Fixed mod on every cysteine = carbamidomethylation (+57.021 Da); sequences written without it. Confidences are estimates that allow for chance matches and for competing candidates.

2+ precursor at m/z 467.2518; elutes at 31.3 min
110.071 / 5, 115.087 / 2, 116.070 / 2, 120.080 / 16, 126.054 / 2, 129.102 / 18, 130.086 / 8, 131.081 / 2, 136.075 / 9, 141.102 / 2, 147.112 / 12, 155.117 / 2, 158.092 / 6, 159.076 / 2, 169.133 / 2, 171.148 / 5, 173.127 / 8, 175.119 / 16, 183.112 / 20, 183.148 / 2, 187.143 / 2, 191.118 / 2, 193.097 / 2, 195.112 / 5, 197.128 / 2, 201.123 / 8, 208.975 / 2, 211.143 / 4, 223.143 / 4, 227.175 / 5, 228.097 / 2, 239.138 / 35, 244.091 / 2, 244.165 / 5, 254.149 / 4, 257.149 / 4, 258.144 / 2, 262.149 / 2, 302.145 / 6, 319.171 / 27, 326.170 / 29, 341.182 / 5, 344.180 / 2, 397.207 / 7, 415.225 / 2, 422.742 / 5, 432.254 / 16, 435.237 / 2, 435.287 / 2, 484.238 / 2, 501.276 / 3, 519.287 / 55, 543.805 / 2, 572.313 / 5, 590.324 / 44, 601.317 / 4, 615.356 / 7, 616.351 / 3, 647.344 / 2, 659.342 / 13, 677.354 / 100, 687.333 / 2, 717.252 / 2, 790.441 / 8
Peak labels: 175.119 [y1 +R] | 262.149 [y2 +S] | 319.171 [y3 +G] | 432.254 [y4 +L] | 519.287 [y5 +S] | 590.324 [y6 +A] | 677.354 [y7 +S] | 790.441 [y8 +I] | 257.149 [b2 +[Acetyl]-TI] | 344.180 [b3 +S] | 158.092 [y1-17] | 302.145 [y3-17] | 501.276 [y5-18] | 572.313 [y6-18] | 659.342 [y7-18] | 239.138 [b2-18] | 326.170 [b3-18] | 397.207 [b4-18] | 484.238 [b5-18] | 116.070 [a1] | 131.081 [internal SA-28] | 159.076 [internal SA] | 173.127 [internal IS-28] | 183.112 [internal IS-18] | 201.123 [internal IS] | 258.144 [internal SLG]
Sequences that fit: {"[Acetyl]-TISASLGSR": "99%"}
PTMs: acetylation on the N-terminus; Elemental formula: C38H68N12O15; Calculated mass: 932.4927 Da; Mass error: -3.9 ppm; Share of listed intensity explained: 72%; Backbone bonds with an ion: 8 of 8; Protein match: Interleukin-1 receptor type 2 (IL1R2, P27930); Location: 245-253; Residues the ladder does not order: none

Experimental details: Sample: Homo sapiens. The digest was prepared with trypsin. Fragmentation used: HCD.